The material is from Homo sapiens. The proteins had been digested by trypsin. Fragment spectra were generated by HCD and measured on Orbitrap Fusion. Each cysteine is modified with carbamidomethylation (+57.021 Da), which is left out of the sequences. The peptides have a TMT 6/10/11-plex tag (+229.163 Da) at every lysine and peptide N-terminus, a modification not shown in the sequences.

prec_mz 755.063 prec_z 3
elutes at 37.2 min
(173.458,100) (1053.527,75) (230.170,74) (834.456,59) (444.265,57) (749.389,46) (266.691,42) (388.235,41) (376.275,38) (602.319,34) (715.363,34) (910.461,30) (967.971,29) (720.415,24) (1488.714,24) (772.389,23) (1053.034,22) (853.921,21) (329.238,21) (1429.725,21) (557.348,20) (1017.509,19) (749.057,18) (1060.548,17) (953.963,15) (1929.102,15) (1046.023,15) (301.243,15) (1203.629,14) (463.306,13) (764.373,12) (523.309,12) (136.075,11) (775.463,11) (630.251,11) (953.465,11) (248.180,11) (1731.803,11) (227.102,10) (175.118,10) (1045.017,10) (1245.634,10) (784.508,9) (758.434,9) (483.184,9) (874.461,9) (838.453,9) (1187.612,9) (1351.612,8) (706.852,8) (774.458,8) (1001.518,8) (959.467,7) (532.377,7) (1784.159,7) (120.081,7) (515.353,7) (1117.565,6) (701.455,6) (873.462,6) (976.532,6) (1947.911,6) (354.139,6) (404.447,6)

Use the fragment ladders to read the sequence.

For the precursor at m/z 755.063 in charge state 3+, the neutral mass is 2262.167 Da.

We read the y series from the C-terminus, starting from water plus a proton (19.018):
y1 376.275: +357.257 = K(+229.16)
y2 532.377: +156.102 = R
y4 775.463: +243.086 = tentatively D + Q, or E + N, or G + W, order unknown
y 1203.629: +428.166 = a gap, left open
y 1429.725: +226.096 = tentatively E + P, order unknown
Subtracting the last y ion from MH+: 833.45 = a gap, left open

b ions: N-terminus first, starting mass one proton (1.007):
b1 329.238: +328.231 = V with the terminal +229.16
b2 444.265: +115.027 = D
b3 557.348: +113.083 = L/I
b4 720.415: +163.067 = Y
b5 834.456: +114.041 = N
b7 1060.548: +226.092 = tentatively E + P, order unknown
b8 1117.565: +57.017 = G
b9 1245.634: +128.069 = Q
b11 1488.714: +243.080 = tentatively D + Q, or E + N, order unknown
b13 1731.803: +243.089 = tentatively D + Q, or E + N, or G + W, order unknown
Last b ion to whole peptide (MH+, less water): 513.36 = tentatively K(+229.16) + R, order unknown

What the steps support is VDLYN[226.092 Da]GQ[243.080 Da][243.089 Da]RK; they leave the rest open. Any L could be I.

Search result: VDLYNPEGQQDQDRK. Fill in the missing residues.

PE accounts for the 226.092 gap (calc. 226.095).
QD accounts for the 243.080 gap (calc. 243.086).
QD accounts for the 243.089 gap (calc. 243.086).
Its calculated mass is 2262.165 Da, and the precursor gives 2262.167.

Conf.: 99%
Ions assigned: 136.075 (Y immonium), 227.102 (internal PE), 230.170 (cleaved tag), 266.691 (y(2)^2+), 301.243 (a(1)), 329.238 (b(1)), 376.275 (y(1)), 388.235 (y(4)^2+), 444.265 (b(2)), 515.353 (y(2)-17), 532.377 (y(2)), 557.348 (b(3)), 602.319 (y(8)^2+), 706.852 (y(10)-17^2+), 715.363 (y(10)^2+), 720.415 (b(4)), 749.057 (parent-18^3+), 749.389 (parent-17^3+), 758.434 (y(4)-17), 772.389 (y(11)^2+), 775.463 (y(4)), 834.456 (b(5)), 853.921 (y(12)^2+), 873.462 (y(5)-17), 910.461 (y(13)^2+), 959.467 (y(14)-17^2+), 967.971 (y(14)^2+), 1001.518 (y(6)-17), 1060.548 (b(7)), 1117.565 (b(8)), 1203.629 (y(8)), 1245.634 (b(9)), 1429.725 (y(10)), 1488.714 (b(11)), 1731.803 (b(13))